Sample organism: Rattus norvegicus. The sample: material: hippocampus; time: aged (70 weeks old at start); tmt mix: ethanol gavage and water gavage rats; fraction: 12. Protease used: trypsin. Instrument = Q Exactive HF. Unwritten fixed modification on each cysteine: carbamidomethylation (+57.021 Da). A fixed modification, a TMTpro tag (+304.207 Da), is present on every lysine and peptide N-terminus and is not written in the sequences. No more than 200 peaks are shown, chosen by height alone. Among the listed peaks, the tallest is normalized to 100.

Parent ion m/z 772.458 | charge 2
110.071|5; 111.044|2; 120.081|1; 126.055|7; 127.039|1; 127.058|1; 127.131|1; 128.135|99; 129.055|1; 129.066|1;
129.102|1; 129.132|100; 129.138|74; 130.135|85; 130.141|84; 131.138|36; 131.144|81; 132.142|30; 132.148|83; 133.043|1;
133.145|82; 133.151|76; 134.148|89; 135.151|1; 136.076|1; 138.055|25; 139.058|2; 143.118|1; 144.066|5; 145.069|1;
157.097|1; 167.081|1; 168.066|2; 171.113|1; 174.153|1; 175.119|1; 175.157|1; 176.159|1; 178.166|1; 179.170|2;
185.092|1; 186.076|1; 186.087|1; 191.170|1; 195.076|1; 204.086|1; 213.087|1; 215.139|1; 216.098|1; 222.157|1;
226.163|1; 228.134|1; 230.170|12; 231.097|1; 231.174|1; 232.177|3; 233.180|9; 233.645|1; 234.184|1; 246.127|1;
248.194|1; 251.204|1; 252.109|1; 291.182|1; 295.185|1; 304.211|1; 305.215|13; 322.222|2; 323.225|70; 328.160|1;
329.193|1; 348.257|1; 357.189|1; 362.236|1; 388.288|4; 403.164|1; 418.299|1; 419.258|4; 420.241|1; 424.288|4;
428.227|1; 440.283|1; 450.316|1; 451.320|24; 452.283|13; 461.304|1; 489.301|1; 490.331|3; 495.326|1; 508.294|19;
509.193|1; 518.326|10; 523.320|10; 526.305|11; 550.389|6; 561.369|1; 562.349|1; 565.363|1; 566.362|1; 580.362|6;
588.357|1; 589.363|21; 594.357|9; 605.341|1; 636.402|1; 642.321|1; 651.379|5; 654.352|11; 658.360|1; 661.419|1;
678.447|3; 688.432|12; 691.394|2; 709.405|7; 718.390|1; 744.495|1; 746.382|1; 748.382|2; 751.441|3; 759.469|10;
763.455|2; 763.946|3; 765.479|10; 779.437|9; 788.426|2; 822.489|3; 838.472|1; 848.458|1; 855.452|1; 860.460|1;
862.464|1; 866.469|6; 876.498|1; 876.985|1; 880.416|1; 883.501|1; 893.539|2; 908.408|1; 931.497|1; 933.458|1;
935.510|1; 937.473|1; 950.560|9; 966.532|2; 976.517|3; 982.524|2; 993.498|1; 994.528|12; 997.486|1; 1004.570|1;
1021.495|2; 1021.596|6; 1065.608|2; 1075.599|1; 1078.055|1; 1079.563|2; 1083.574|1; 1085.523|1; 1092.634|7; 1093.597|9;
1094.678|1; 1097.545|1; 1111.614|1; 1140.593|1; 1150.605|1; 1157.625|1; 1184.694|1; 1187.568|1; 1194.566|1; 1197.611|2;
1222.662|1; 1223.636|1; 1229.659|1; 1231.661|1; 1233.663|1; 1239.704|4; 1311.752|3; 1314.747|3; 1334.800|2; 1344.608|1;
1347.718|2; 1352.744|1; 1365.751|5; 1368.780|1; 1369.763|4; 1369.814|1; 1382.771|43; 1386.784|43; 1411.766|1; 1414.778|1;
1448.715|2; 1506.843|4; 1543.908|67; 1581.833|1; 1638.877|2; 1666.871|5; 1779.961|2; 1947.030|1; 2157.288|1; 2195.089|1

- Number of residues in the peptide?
  Number of residues: 9.

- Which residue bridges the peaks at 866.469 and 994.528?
  Peak-to-peak difference 128.059; matches glutamine (Q), residue mass 128.059.

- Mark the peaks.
  y1 = 451.320, y2 = 550.389, y3 = 678.447, y4 = 765.479, y5 = 893.539, y6 = 950.560, y7 = 1021.596, y8 = 1092.634, b1 = 452.283, b2 = 523.320, b3 = 594.357, b4 = 651.379, b5 = 779.437, b6 = 866.469, b7 = 994.528, b8 = 1093.597, y3-NH3 = 661.419, y7-NH3 = 1004.570, b6-H2O = 848.458, b7-H2O = 976.517, a1 = 424.288, a2 = 495.326, a3 = 566.362, a5 = 751.441, a6 = 838.472, a7 = 966.532, a8 = 1065.608, prec-H2O^2 = 763.455, prec-NH3^2 = 763.946, prec = 1543.908, int AAGQ = 328.160, imm(F) = 120.081, intact tag = 305.215, tag reporter = 127.131, tag reporter = 128.135, tag reporter = 129.132, tag reporter = 129.138, tag reporter = 130.135, tag reporter = 130.141, tag reporter = 131.138, tag reporter = 131.144, tag reporter = 132.142, tag reporter = 132.148, tag reporter = 133.145, tag reporter = 133.151, tag reporter = 134.148, tag reporter = 135.151

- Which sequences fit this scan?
  FAAGQSQVK
Certainty: secure
Not ruled out: none in contention

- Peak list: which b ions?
  b1, b2, b3, b4, b5, b6, b7 and b8.

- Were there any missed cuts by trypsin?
  Missed sites: 0.

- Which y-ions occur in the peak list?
  y1, y2, y3, y4, y5, y6, y7 and y8.